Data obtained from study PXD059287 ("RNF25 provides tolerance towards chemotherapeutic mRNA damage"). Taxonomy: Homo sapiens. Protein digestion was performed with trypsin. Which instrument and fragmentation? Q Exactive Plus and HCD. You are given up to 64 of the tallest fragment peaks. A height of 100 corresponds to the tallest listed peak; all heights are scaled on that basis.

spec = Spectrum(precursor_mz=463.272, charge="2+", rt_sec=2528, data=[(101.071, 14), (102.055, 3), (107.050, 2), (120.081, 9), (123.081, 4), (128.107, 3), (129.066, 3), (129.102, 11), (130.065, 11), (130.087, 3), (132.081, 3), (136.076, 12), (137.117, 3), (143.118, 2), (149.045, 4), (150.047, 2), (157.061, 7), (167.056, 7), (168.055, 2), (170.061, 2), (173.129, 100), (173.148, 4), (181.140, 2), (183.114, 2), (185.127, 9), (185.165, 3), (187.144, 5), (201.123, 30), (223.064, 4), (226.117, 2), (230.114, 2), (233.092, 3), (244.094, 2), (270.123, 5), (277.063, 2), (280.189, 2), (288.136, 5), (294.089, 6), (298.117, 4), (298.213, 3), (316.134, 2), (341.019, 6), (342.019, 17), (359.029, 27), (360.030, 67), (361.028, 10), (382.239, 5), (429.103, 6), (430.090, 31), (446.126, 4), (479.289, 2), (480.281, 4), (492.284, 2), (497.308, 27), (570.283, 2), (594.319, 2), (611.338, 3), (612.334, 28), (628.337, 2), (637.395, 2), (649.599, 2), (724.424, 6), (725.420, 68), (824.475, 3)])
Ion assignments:
ion	m/z
Imm-Q	101.071
a2	173.129
b2-H2O	183.114
y1	185.127
b2	201.123
internal DQ	244.094
y2	298.213
y4-NH3	480.281
y4	497.308
y5-H2O	594.319
y5	612.334
b6	628.337
y6	725.420
Leading candidate: TVLDQALR[Label:13C(6)15N(4)] [0.99]
Modifications: a heavy SILAC label on R8
Theoretical neutral mass: 924.5268 Da
Matched intensity: 46%
Bond coverage: 5 of 7
From protein: Activating signal cointegrator 1 complex subunit 3 (ASCC3, Q8N3C0)
Protein positions: 1915-1922
Protein's organism: Homo sapiens
Observed mass: 924.529 Da